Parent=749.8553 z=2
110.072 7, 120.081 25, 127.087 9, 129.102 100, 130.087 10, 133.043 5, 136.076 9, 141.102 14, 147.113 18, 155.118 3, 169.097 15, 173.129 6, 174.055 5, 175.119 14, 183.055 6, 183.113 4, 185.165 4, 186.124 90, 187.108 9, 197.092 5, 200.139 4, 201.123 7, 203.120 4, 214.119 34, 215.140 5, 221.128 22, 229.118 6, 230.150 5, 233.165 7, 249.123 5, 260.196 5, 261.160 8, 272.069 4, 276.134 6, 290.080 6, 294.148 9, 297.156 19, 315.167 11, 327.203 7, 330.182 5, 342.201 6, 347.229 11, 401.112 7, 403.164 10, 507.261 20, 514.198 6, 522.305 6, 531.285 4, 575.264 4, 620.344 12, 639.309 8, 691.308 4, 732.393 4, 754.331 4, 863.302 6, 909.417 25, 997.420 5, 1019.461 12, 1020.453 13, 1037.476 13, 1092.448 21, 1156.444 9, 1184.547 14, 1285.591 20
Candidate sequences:
#1 NVTFQC[+57.0215]ELC[+57.0215]SLK, 0.99
Molecular formula: C63H103N17O21S2 | Theoretical neutral mass: 1497.6956 Da | Error: +0.3 ppm | Intensity explained: 68% | Backbone bonds with an ion: 9 of 11 | Protein match: Zinc finger protein 880 (LOC118281190, A0A9R0E215) | Protein positions: 154-165 | Species: Spodoptera frugiperda | Measured neutral mass: 1497.696 Da
What each peak is: y1 (147.113); y2 (260.196); y3 (347.229); y4 (507.261); y5 (620.344); y7 (909.417); y8 (1037.476); y9 (1184.547); y10 (1285.591); b2 (214.119); b3 (315.167); y1-H2O (129.102); y1-NH3 (130.087); y8-H2O (1019.461); y8-NH3 (1020.453); b2-NH3 (197.092); b3-H2O (297.156); a2 (186.124); int(VT-CO) (173.129); int(VT-H2O) (183.113); int(VT) (201.123); int(TF-CO) (221.128); int(TF) (249.123); int(C[+57.0215]E-H2O) (272.069); int(FQ) (276.134); int(C[+57.0215]E) (290.080); int(C[+57.0215]EL) (403.164); imm(F) (120.081); imm(C(cam)) (133.043)

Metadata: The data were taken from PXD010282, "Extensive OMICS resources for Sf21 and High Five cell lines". The study's record names Spodoptera frugiperda and Trichoplusia ni. Sample details: strain: Sf21; material: cells; extract: tryptic peptides, high pH reversed-phase prefractionated; method: MaxQuant Andromeda peak list, HCD FTMS. The peptides come from proteins digested with trypsin. Fragment m/z values are singly charged equivalents where a charge could be assigned, and as recorded otherwise.